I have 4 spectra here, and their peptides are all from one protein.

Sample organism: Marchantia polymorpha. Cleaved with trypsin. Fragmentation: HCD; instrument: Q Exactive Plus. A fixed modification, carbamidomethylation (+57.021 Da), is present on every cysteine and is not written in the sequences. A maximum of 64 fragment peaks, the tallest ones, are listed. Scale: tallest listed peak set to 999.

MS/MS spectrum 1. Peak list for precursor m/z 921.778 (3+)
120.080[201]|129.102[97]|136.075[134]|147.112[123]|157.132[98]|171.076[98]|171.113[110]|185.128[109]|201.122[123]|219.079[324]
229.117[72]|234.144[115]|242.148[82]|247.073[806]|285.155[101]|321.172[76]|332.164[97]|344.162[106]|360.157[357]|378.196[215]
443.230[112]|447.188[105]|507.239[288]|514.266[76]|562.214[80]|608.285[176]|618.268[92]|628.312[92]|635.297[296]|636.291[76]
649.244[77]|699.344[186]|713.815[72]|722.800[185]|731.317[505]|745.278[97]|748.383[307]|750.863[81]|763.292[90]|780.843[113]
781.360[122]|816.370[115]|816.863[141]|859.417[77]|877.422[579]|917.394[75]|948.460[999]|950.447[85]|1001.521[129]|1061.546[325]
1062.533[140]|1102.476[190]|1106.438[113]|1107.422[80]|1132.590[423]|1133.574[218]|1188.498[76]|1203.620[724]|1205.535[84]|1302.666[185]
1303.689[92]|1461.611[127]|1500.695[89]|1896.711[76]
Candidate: DMISDSNPM[+15.9949]VVANAVAALAEIQEGSSK [almost certain, 99%]
Identified fragments:
- 129.102: y1-H2O
- 147.112: y1
- 157.132: int AL-CO
- 171.113: int VA
- 185.128: int AL
- 201.122: int IS
- 219.079: a2
- 234.144: y2
- 242.148: int IQ
- 247.073: b2
- 285.155: int VAN
- 321.172: y3
- 332.164: a3
- 344.162: int PM[+15.9949]V
- 360.157: b3
- 378.196: y4
- 443.230: int PM[+15.9949]VV
- 447.188: b4
- 507.239: y5
- 514.266: int PM[+15.9949]VVA
- 562.214: b5
- 618.268: y6-NH3
- 628.312: int PM[+15.9949]VVAN
- 635.297: y6
- 649.244: b6
- 745.278: b7-H2O
- 748.383: y7
- 763.292: b7
- 859.417: y8-H2O
- 877.422: y8
- 948.460: y9
- 1061.546: y10
- 1106.438: b10
- 1132.590: y11
- 1188.498: b11-NH3
- 1203.620: y12
- 1205.535: b11
- 1302.666: y13
- 1461.611: b14

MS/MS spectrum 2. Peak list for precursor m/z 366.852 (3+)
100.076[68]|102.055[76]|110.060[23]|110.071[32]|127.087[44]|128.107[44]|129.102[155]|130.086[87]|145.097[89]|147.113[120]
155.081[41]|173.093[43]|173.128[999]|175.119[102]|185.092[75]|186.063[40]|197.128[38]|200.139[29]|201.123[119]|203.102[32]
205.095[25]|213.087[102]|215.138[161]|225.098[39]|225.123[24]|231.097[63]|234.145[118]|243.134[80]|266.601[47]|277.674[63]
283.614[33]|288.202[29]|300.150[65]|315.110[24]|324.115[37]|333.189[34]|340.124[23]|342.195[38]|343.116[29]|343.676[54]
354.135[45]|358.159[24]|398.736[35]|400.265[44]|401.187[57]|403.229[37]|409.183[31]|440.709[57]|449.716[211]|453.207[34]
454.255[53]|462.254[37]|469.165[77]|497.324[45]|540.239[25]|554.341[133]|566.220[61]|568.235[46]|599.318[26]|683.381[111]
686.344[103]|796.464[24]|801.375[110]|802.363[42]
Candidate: SLPDSHEVSK [almost certain, 99%]
Identified fragments:
- 102.055: E immonium
- 110.071: H immonium
- 129.102: y1-H2O
- 130.086: y1-NH3
- 147.113: y1
- 173.128: a2
- 185.092: int PD-CO
- 201.123: b2
- 213.087: int PD
- 225.098: int SH
- 234.145: y2
- 340.124: int DSH
- 343.676: y6^2
- 401.187: y7^2
- 440.709: y8-H2O^2
- 449.716: y8^2
- 453.207: int SHEV
- 462.254: y4
- 469.165: int DSHE
- 566.220: int PDSHE
- 599.318: y5
- 686.344: y6
- 801.375: y7

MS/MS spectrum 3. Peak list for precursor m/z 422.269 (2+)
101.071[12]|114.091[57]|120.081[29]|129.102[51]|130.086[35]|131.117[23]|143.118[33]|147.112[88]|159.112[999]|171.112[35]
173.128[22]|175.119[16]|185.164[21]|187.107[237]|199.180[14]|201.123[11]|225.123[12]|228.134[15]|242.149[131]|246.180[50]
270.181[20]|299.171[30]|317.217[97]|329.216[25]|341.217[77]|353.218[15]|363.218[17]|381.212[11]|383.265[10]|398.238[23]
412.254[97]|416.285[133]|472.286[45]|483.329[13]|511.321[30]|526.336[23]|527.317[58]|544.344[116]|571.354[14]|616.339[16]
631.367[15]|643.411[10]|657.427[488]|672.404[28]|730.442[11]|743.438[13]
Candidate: SVLQVAVK [almost certain, 99%]
Identified fragments:
- 101.071: Q immonium
- 129.102: y1-H2O
- 130.086: y1-NH3
- 143.118: int VA-CO
- 147.112: y1
- 159.112: a2
- 171.112: int VA
- 187.107: b2
- 228.134: int QV
- 242.149: int LQ
- 246.180: y2
- 270.181: int VAV
- 299.171: int QVA
- 317.217: y3
- 329.216: y6^2
- 341.217: int VLQ
- 398.238: int QVAV
- 412.254: int LQVA
- 416.285: y4
- 527.317: b5
- 544.344: y5
- 657.427: y6

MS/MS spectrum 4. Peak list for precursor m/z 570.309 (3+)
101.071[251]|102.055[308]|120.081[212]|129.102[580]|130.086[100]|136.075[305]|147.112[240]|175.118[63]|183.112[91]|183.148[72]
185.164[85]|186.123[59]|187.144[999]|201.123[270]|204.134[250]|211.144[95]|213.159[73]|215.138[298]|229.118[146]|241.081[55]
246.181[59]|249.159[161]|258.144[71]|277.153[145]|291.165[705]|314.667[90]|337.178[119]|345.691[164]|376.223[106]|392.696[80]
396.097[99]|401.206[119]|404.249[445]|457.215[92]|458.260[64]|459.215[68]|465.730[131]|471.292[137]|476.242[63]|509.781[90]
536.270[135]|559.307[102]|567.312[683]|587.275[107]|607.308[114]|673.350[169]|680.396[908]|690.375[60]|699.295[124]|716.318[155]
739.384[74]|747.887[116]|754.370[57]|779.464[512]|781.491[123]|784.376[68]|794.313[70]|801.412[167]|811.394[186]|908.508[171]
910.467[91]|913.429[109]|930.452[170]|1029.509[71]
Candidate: TLKDTNQEVLYLSGK [almost certain, 99%]
Identified fragments:
- 101.071: Q immonium
- 102.055: E immonium
- 129.102: y1-H2O
- 130.086: y1-NH3
- 136.075: Y immonium
- 147.112: y1
- 183.112: int LS-H2O
- 185.164: int VL-CO
- 186.123: y2-H2O
- 187.144: a2
- 201.123: int LS
- 204.134: y2
- 213.159: int VL
- 215.138: b2
- 229.118: int EV
- 249.159: int LY-CO
- 258.144: int LSG
- 277.153: int LY
- 291.165: y3
- 337.178: b6^2
- 376.223: int VLY
- 392.696: b7-NH3^2
- 401.206: b7^2
- 404.249: y4
- 457.215: b8-NH3^2
- 458.260: b4
- 465.730: b8^2
- 509.781: y9-H2O^2
- 559.307: b5
- 567.312: y5
- 673.350: b6
- 680.396: y6
- 739.384: y13-NH3^2
- 747.887: y13^2
- 779.464: y7
- 784.376: b7-NH3
- 801.412: b7
- 908.508: y8
- 913.429: b8-NH3
- 930.452: b8
- 1029.509: b9

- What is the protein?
  Beta-adaptin-like protein (AXG93_1200s1350, A0A176WKW5).

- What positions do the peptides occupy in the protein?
  DMISDSNPMVVANAVAALAEIQEGSSK (169-195), SVLQVAVK (777-784), SLPDSHEVSK (820-829), TLKDTNQEVLYLSGK (858-872).

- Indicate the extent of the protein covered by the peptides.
  7% of the sequence (60 out of 916 residues).